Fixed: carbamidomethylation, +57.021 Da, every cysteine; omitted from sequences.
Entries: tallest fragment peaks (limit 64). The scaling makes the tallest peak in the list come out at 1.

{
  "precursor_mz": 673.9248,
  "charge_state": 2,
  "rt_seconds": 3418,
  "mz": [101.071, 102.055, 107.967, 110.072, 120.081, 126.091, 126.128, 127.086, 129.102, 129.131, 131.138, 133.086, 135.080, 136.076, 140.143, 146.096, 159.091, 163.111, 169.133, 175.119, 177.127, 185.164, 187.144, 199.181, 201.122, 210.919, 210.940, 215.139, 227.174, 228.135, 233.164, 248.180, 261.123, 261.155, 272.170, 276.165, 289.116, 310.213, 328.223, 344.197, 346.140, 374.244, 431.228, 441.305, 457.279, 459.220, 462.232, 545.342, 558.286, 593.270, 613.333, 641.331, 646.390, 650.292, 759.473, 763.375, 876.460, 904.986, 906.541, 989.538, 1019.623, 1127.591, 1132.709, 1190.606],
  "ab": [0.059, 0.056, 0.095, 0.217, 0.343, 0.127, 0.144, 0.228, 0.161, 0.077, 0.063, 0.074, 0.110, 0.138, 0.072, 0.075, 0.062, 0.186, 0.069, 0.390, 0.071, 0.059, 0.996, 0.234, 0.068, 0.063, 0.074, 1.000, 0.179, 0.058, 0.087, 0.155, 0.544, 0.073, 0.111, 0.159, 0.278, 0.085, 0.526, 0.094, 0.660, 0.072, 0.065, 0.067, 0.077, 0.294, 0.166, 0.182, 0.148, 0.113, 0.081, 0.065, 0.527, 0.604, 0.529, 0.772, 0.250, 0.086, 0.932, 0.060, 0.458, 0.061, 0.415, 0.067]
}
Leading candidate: TILLFLTSLAVR
Estimated confidence: near certain
PTMs: none | Monoisotopic mass: 1345.8333 Da | Cleavages seen: 7 of 11 | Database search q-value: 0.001 | From protein: Peptidase M48 domain-containing protein (SCO2582, Q9RDK4) | Residues: 155-166 | Order taken from the database: T1-I2, S8-V11
Fragment ions: y1 (175.119); y5 (545.342); y6 (646.390); y7 (759.473); y8 (906.541); y9 (1019.623); y10 (1132.709); b2 (215.139); b3 (328.223); b4 (441.305); b3-H2O (310.213); a2 (187.144); int IL-CO (199.181); int SL (201.122); int IL (227.174); int LLF (374.244); imm(F) (120.081)

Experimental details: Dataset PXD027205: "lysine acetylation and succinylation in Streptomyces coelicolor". The sample under study is from Streptomyces coelicolor. Sample conditions: strain: M145; material: mycelium cells; medium: TSB with 50 mM glucose; time: log phase, 2 days. Proteins were subjected to digestion with trypsin. MS2 spectra: HCD, acquired on Q Exactive HF-X.